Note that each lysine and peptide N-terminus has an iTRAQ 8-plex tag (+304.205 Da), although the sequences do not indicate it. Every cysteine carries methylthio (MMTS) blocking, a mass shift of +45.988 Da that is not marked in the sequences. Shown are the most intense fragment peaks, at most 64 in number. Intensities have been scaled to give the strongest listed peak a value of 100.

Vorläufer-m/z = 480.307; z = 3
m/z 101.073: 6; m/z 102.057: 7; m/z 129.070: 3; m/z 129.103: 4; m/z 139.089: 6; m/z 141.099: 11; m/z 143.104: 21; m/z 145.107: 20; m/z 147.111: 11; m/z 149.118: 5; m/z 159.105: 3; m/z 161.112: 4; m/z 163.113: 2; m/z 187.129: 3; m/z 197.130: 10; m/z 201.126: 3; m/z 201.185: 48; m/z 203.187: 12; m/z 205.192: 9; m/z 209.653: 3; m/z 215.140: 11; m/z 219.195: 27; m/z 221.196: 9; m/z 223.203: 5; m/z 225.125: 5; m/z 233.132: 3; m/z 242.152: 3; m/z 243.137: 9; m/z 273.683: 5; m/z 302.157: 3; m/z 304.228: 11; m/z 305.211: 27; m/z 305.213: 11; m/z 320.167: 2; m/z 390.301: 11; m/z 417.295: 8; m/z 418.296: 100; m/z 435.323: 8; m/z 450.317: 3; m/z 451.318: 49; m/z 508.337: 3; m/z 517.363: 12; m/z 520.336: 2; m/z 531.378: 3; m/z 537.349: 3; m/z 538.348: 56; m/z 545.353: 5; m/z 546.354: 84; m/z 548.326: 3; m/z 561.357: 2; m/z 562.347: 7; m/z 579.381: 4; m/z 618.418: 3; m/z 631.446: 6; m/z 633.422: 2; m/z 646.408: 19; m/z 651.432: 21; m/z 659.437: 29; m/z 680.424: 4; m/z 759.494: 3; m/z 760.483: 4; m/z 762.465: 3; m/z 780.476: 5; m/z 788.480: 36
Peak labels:
y(1)	451.318
y(2)	538.348
y(3)	651.432
y(4)	780.476
b(1)	418.296
b(2)	546.354
b(3)	659.437
b(4)	788.480
y(2)-H2O	520.336
y(3)-H2O	633.422
y(4)-H2O	762.465
a(1)	390.301
a(3)	631.446
a(4)	760.483
internal QL	242.152
cleaved tag	305.211
Candidate peptides:
- LQLELSK (confident)
PTMs: only the fixed ones | Formula: C51[13C]14H115N15[15N]2O18 | Bonds covered: 6 of 6 | Order taken from the database: none

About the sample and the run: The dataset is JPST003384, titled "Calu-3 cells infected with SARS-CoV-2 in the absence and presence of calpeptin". The sample under study is from Homo sapiens. Sample details: strain: Calu-3; material: cells. Peptides were produced with trypsin as the protease. The instrument in this experiment was TripleTOF 5600.